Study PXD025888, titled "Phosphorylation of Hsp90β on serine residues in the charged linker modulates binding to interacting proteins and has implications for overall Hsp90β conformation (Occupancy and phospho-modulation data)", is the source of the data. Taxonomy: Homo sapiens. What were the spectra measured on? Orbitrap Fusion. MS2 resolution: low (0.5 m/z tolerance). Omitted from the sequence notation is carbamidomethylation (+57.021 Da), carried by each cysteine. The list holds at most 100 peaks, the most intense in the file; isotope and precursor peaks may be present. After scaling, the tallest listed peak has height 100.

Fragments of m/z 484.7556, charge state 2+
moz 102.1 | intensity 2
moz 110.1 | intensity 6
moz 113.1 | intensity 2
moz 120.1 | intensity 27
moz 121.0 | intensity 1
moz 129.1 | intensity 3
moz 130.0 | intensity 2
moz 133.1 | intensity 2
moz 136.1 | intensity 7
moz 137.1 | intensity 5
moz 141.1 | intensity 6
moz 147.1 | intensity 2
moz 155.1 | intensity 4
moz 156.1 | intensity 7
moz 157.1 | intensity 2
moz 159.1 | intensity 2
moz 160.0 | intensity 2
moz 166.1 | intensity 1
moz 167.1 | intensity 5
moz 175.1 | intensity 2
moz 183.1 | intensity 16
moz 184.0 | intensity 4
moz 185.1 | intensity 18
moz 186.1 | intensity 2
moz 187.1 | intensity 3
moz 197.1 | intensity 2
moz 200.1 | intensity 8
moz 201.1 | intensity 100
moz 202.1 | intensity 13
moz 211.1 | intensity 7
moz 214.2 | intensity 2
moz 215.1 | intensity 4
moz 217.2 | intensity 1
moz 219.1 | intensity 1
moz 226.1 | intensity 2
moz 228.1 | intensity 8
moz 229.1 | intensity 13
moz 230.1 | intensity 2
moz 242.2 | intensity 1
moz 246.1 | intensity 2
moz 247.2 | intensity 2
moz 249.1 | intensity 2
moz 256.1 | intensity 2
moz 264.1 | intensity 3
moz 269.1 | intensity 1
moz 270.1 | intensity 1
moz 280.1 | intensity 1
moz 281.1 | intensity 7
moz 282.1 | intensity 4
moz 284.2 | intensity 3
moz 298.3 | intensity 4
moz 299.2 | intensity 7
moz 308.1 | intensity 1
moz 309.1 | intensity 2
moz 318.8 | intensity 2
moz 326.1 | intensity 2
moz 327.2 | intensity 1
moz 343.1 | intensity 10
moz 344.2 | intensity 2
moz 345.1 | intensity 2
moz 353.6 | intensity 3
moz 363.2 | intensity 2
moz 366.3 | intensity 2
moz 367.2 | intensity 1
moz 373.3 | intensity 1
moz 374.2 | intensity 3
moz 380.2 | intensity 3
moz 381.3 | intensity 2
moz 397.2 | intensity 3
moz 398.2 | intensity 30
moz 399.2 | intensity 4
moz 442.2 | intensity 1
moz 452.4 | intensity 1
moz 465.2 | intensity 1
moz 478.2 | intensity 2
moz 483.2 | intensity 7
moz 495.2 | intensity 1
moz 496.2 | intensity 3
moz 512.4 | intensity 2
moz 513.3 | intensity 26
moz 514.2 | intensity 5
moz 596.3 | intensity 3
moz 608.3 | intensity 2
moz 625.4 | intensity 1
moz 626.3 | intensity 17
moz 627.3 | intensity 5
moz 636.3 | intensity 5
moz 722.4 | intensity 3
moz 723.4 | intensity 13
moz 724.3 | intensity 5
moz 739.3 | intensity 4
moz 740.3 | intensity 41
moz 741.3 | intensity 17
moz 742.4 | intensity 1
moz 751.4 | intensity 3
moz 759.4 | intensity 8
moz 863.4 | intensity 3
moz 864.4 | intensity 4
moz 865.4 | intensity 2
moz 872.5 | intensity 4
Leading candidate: DINLDVNR(+10.01), probability 0.99
Calculated monoisotopic mass: 967.4962 Da
Precursor mass error: +0.4 ppm
Matched intensity: 55%
Cleavages seen: 6 of 7
Protein's organism: Homo sapiens
Measured neutral mass: 967.497 Da
Explained peaks: 167.1 y1-H2O+ | 185.1 y1+ | 201.1 a2+ | 211.1 b2-H2O+ | 229.1 b2+ | 299.2 y2+ | 326.1 b3-NH3+ | 343.1 b3+ | 398.2 y3+ | 399.2 y3+ 13C | 496.2 y4-NH3+ | 513.3 y4+ | 514.2 y4+ 13C | 626.3 y5+ | 627.3 y5+ 13C | 722.4 y6-H2O+ | 723.4 y6-NH3+ | 724.3 y6-NH3+ 13C | 740.3 y6+ | 741.3 y6+ 13C